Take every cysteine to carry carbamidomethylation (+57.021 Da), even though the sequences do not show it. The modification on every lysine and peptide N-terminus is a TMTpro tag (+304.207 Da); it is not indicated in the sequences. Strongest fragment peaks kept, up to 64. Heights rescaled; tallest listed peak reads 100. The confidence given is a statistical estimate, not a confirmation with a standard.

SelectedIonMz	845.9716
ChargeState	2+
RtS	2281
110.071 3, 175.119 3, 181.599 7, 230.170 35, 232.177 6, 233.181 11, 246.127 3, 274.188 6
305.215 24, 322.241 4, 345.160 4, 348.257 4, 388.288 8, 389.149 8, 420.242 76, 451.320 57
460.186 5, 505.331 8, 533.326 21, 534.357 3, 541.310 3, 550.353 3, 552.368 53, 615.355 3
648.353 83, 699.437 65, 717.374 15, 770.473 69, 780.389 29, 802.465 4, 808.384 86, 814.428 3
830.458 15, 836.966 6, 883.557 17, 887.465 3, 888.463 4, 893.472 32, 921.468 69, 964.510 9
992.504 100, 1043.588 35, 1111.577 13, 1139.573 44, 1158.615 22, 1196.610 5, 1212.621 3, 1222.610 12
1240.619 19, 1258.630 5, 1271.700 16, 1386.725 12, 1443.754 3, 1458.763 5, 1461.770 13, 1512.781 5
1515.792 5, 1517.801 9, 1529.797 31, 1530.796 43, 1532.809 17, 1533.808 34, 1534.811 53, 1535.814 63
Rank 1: DIDCIAFTK
ID confidence: confident, 99%
Calculated monoisotopic mass: 1689.9257 Da; Matched intensity: 69%; Backbone bonds with an ion: 8 of 8; Protein: tRNA N6-adenosine threonylcarbamoyltransferase (Osgep, Q8BWU5); Residues: 70-78; Protein's organism: Mus musculus; Precursor neutral mass: 1689.929 Da; Order not fixed by the main ion series: none
Matched peaks:
mz,ion
305.215,intact tag
345.160,CIA internal
389.149,IDC internal
420.242,b1
451.320,y1
460.186,DCIA internal
505.331,a2
533.326,b2
534.357,y2-H2O
552.368,y2
648.353,b3
699.437,y3
770.473,y4
780.389,a4
808.384,b4
836.966,precursor-H2O²⁺
883.557,y5
893.472,a5
921.468,b5
964.510,a6
992.504,b6
1043.588,y6
1111.577,a7
1139.573,b7
1158.615,y7
1212.621,a8
1222.610,b8-H2O
1240.619,b8
1271.700,y8

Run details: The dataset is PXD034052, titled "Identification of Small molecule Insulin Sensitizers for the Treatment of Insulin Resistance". Sample organism: Mus musculus. Sample conditions: multiplex: pooled TMTpro-16plex channels of mixed experimental conditions. Protease for the digest: trypsin. The measurements used Orbitrap Eclipse as the mass spectrometer and HCD for fragmentation.